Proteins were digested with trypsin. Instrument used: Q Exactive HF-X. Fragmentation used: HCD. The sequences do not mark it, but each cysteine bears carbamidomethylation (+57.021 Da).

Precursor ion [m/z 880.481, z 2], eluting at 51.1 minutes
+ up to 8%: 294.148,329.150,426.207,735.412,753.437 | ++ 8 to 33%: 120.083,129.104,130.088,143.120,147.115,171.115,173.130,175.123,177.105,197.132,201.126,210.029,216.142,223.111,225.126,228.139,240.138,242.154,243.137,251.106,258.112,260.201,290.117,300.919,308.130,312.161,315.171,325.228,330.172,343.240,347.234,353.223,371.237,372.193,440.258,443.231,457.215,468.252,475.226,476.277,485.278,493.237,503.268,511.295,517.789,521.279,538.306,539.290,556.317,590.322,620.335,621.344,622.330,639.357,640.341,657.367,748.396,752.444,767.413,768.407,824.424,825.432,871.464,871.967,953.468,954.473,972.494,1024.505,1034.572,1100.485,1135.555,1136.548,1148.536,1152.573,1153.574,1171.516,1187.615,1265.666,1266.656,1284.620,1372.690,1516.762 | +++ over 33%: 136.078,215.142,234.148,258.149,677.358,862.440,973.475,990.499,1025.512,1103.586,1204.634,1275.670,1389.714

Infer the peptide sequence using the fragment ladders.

Precursor m/z 880.481 at 2+ works out to 1758.947 Da neutral mass.

The y series is read from the C-terminus and starts from water plus a proton (19.018):
y1 147.115: +128.097 = K
y2 234.148: +87.033 = S
y3 347.234: +113.086 = L/I
y4 476.277: +129.043 = E
y5 590.322: +114.045 = N
y6 677.358: +87.036 = S
y7 748.396: +71.038 = A
y8 862.440: +114.044 = N
y9 990.499: +128.059 = Q
y10 1103.586: +113.087 = L/I
y11 1204.634: +101.048 = T
y12 1275.670: +71.036 = A
y13 1389.714: +114.044 = N
MH+ - last y ion: 370.24 = residues not identified by this step

b ladder, read from the N-terminal end, beginning with a proton (1.007):
b2 171.115: +170.108 = perhaps A + V, or G + L/I (order unknown)
b3 258.149: +87.034 = S
b4 371.237: +113.088 = L/I
b5 485.278: +114.041 = N
b6 556.317: +71.039 = A
b7 657.367: +101.050 = T

The steps fix [170.108 Da]SLNATLQNASNELSK, where a mass stands for residues that they leave open. Leu and Ile weigh the same, so both are written L.

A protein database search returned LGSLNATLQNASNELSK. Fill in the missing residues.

170.108: LG, 170.106 by calculation
Its calculated mass is 1758.911 Da, and the precursor gives 1758.947.

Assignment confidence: probable
Ion assignments:
- 147.115: y1
- 234.148: y2
- 347.234: y3
- 476.277: y4
- 590.322: y5
- 677.358: y6
- 748.396: y7
- 862.440: y8
- 990.499: y9
- 1103.586: y10
- 1204.634: y11
- 1275.670: y12
- 1389.714: y13
- 171.115: b2
- 258.149: b3
- 371.237: b4
- 485.278: b5
- 556.317: b6
- 657.367: b7
- 129.104: y1-H2O
- 130.088: y1-NH3
- 972.494: y9-H2O
- 973.475: y9-NH3
- 1187.615: y11-NH3
- 1372.690: y13-NH3
- 240.138: b3-H2O
- 353.223: b4-H2O
- 468.252: b5-NH3
- 538.306: b6-H2O
- 539.290: b6-NH3
- 639.357: b7-H2O
- 640.341: b7-NH3
- 752.444: b8-H2O
- 1266.656: b13-H2O
- 143.120: a2
- 343.240: a4
- 871.464: parent-H2O^2
- 871.967: parent-NH3^2
- 173.130: internal SL-CO
- 197.132: internal TL-H2O
- 201.126: internal SL
- 215.142: internal TL
- 228.139: internal LN
- 242.154: internal LQ
- 315.171: internal SLN
- 372.193: internal GSLN
Looks chimeric with: EISYIQAEGFSSGELK (2+), giving b2 243.137, y2 260.201, b3 330.172, b4 493.237, y6 620.335, y8 824.424, y9 953.468, y10 1024.505, y11 1152.573